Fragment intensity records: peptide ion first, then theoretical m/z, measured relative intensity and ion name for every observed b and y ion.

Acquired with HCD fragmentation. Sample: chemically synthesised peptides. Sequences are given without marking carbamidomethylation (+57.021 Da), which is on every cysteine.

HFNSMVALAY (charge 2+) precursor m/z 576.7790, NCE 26
> 182.081/390 = y1
> 253.118/370 = y2
> 285.135/10 = b2
> 309.129/10 = b5^2
> 358.663/150 = b6^2
> 366.202/30 = y3
> 394.181/629 = b7^2
> 437.239/20 = y4
> 450.723/270 = b8^2
> 486.242/90 = b9^2
> 617.250/80 = b5
> 716.318/260 = b6
> 787.356/999 = b7
> 900.440/539 = b8
> 971.477/250 = b9

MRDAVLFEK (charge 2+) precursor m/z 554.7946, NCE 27
> 147.113/615 = y1
> 276.155/384 = y2
> 403.176/77 = b3
> 423.224/307 = y3
> 536.308/154 = y4
> 573.281/384 = b5
> 686.365/845 = b6
> 821.440/154 = y7
> 833.434/922 = b7
> 962.476/999 = b8

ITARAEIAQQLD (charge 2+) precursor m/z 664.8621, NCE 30
> 134.045/180 = y1
> 215.139/110 = b2
> 247.129/500 = y2
> 321.682/50 = b6^2
> 375.187/130 = y3
> 378.224/50 = b7^2
> 413.743/240 = b8^2
> 442.277/40 = b4
> 477.772/559 = b9^2
> 503.246/30 = y4
> 513.314/30 = b5
> 541.801/430 = b10^2
> 598.343/170 = b11^2
> 642.357/509 = b6
> 687.367/40 = y6
> 755.441/759 = b7
> 826.478/989 = b8
> 887.447/50 = y8
> 954.537/999 = b9
> 1082.595/859 = b10
> 1114.585/60 = y10

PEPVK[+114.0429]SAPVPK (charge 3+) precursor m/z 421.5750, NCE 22
> 147.113/30 = y1
> 220.647/190 = y4^2
> 227.103/410 = b2
> 244.166/899 = y2
> 256.166/30 = y5^2
> 324.155/60 = b3
> 333.184/310 = b5^2
> 343.234/20 = y3
> 376.701/110 = b6^2
> 412.219/260 = b7^2
> 420.751/240 = y7^2
> 423.224/460 = b4
> 440.287/999 = y4
> 460.745/30 = b8^2
> 510.280/20 = b9^2
> 511.324/120 = y5
> 518.811/230 = y9^2
> 598.356/509 = y6
> 665.362/100 = b5
> 823.431/80 = b7

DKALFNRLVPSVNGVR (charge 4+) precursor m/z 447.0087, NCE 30
> 175.119/130 = y1
> 223.130/50 = y4^2
> 244.129/60 = b2
> 272.664/10 = y5^2
> 274.187/40 = y2
> 282.492/20 = b7^3
> 315.166/40 = b3
> 331.209/320 = y3
> 364.706/40 = y7^2
> 414.240/20 = y8^2
> 414.572/10 = b11^3
> 423.235/80 = b7^2
> 445.252/999 = y4
> 447.594/20 = b12^3
> 479.777/170 = b8^2
> 529.311/539 = b9^2
> 544.320/90 = y5
> 577.838/60 = b10^2
> 621.354/280 = b11^2
> 631.352/50 = y6
> 670.888/20 = b12^2
> 728.405/20 = y7
> 958.547/10 = b8
> 1057.615/60 = b9

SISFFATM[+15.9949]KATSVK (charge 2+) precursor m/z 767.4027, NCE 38
> 147.113/360 = y1
> 201.123/999 = b2
> 246.181/110 = y2
> 288.155/509 = b3
> 333.213/170 = y3
> 434.261/220 = y4
> 441.242/20 = y8^2
> 476.760/30 = y9^2
> 505.298/270 = y5
> 550.294/100 = y10^2
> 582.292/20 = b5
> 623.829/40 = y11^2
> 633.393/230 = y6
> 667.345/70 = y12^2
> 754.377/20 = b7
> 780.428/80 = y7
> 881.476/190 = y8
> 952.513/280 = y9
> 1099.582/190 = y10
> 1246.650/40 = y11
> 1333.682/60 = y12

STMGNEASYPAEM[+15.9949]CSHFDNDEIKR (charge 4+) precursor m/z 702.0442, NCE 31
> 175.119/266 = y1
> 189.087/189 = b2
> 303.214/55 = y2
> 377.149/22 = b4
> 387.709/22 = y6^2
> 416.298/78 = y3
> 491.192/44 = b5
> 518.757/22 = y8^2
> 545.341/166 = y4
> 587.286/55 = y9^2
> 589.919/22 = y14^3
> 620.234/89 = b6
> 622.270/877 = y15^3
> 630.802/33 = y10^2
> 660.367/44 = y5
> 676.624/89 = y16^3
> 691.272/33 = b7
> 710.817/89 = y11^2
> 774.410/178 = y6
> 778.304/44 = b8
> 784.335/144 = y12^2
> 848.856/233 = y13^2
> 884.375/278 = y14^2
> 889.437/178 = y7
> 932.901/999 = y15^2
> 1014.433/100 = y16^2
> 1036.506/166 = y8
> 1057.949/78 = y17^2
> 1093.468/55 = y18^2
> 1173.565/78 = y9
> 1260.597/67 = y10
> 1420.627/44 = y11

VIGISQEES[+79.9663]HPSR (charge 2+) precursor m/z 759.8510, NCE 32
> 175.119/430 = y1
> 213.160/589 = b2
> 270.181/999 = b3
> 359.204/799 = y3
> 496.263/310 = y4
> 568.722/250 = y9^2
> 653.775/250 = y11^2
> 710.317/180 = y12^2
> 921.346/100 = y7
> 1136.437/410 = y9
> 1306.542/300 = y11

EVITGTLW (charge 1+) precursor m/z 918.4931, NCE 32
> 205.097/383 = y1
> 229.118/999 = b2
> 318.181/547 = y2
> 342.202/903 = b3
> 443.250/329 = b4
> 500.271/192 = b5
> 577.298/150 = y5
> 601.319/506 = b6

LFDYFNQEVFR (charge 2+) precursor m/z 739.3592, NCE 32
> 175.119/140 = y1
> 261.160/290 = b2
> 322.187/190 = y2
> 376.187/559 = b3
> 421.256/150 = y3
> 539.250/30 = b4
> 550.298/160 = y4
> 551.769/20 = y8^2
> 678.357/200 = y5
> 792.400/639 = y6
> 939.468/789 = y7
> 1102.532/480 = y8
> 1217.559/999 = y9
> 1364.627/130 = y10

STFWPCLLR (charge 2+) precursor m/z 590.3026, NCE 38
> 175.119/90 = y1
> 189.087/50 = b2
> 288.203/20 = y2
> 329.689/70 = y5^2
> 336.155/10 = b3
> 401.287/30 = y3
> 522.235/20 = b4
> 561.318/70 = y4
> 658.370/999 = y5
> 844.450/210 = y6
> 991.518/100 = y7

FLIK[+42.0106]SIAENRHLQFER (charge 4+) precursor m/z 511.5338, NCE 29
> 175.119/60 = y1
> 261.160/210 = b2
> 367.197/30 = y8^3
> 374.244/10 = b3
> 433.890/10 = y10^3
> 451.230/50 = y3
> 471.585/10 = y11^3
> 500.595/100 = y12^3
> 550.291/110 = y8^2
> 557.297/400 = y13^3
> 579.289/50 = y4
> 594.992/559 = y14^3
> 614.813/110 = y9^2
> 631.381/10 = b5
> 632.687/130 = y15^3
> 650.331/370 = y10^2
> 692.373/20 = y5
> 706.873/200 = y11^2
> 750.389/999 = y12^2
> 829.432/20 = y6
> 835.442/370 = y13^2

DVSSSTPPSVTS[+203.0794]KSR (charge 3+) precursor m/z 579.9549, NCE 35
> 175.119/40 = y1
> 215.103/490 = b2
> 262.151/20 = y2
> 302.135/100 = b3
> 390.246/20 = y3
> 532.783/90 = y8^2
> 581.309/999 = y9^2
> 631.833/20 = y10^2
> 680.357/20 = y4
> 781.405/70 = y5
> 880.473/30 = y6
> 967.505/60 = y7
> 1064.558/320 = y8
> 1161.611/380 = y9

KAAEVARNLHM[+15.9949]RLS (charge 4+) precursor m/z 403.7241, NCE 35
> 106.050/60 = y1
> 110.071/999 = Imm-H
> 200.139/30 = b2
> 219.134/30 = y2
> 271.176/20 = b3
> 330.168/90 = y5^2
> 363.716/60 = b7^2
> 364.209/50 = b10^3
> 375.235/140 = y3
> 386.710/20 = y6^2
> 400.219/70 = b4
> 404.893/60 = y10^3
> 413.221/40 = b11^3
> 420.738/90 = b8^2
> 447.907/50 = y11^3
> 465.254/20 = b12^3
> 471.586/140 = y12^3
> 477.280/80 = b9^2
> 495.265/140 = y13^3
> 521.782/30 = y8^2
> 522.270/170 = y4
> 545.809/10 = b10^2
> 557.301/130 = y9^2
> 606.835/190 = y10^2
> 659.329/40 = y5
> 671.356/260 = y11^2
> 706.875/130 = y12^2
> 726.426/20 = b7